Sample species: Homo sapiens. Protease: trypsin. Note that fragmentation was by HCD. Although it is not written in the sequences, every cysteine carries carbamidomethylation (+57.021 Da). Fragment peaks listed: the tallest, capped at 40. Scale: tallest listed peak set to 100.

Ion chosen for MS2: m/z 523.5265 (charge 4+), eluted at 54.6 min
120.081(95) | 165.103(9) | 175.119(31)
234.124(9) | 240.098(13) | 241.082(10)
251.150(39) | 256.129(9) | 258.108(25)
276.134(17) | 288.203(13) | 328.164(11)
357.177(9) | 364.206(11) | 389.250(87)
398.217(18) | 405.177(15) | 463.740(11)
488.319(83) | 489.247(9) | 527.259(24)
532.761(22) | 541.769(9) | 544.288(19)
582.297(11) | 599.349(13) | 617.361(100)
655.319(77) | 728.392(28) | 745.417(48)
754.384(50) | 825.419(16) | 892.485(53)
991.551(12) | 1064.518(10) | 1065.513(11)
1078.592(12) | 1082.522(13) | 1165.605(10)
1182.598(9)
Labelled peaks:
* 175.119 = y1 +R
* 288.203 = y2 +L
* 389.250 = y3 +T
* 488.319 = y4 +V
* 617.361 = y5 +E
* 745.417 = y6 +Q
* 892.485 = y7 +F
* 991.551 = y8 +V
* 1078.592 = y9 +S
* 1165.605 = y10 +S
* 251.150 = b2 +LH
* 398.217 = b3 +F
* 527.259 = b4 +E
* 655.319 = b5 +Q
* 328.164 = b5++
* 754.384 = b6 +V
* 825.419 = b7 +A
* 463.740 = b8++ +T
* 599.349 = y5-H2O
* 728.392 = y6-NH3
* 364.206 = y6-H2O++
* 1082.522 = b10-H2O
* 541.769 = b10-H2O++
* 240.098 = internal EQ-H2O
* 258.108 = internal EQ
* 276.134 = internal FQ
* 357.177 = internal EQV
* 405.177 = internal FEQ
* 120.081 = imm F
Matches:
1) LHFEQVATSSVFQEVTLR (confidence 0.99)
Modified residues: none; Formula: C94H147N25O29; Theoretical neutral mass: 2090.0797 Da; Protein: Alpha/beta-tubulin-N-acetyltransferase 9 (NAT9, Q9BTE0); Protein's organism: Homo sapiens; Precursor neutral mass: 2090.077 Da; Order not shown by the fragments: L1-H2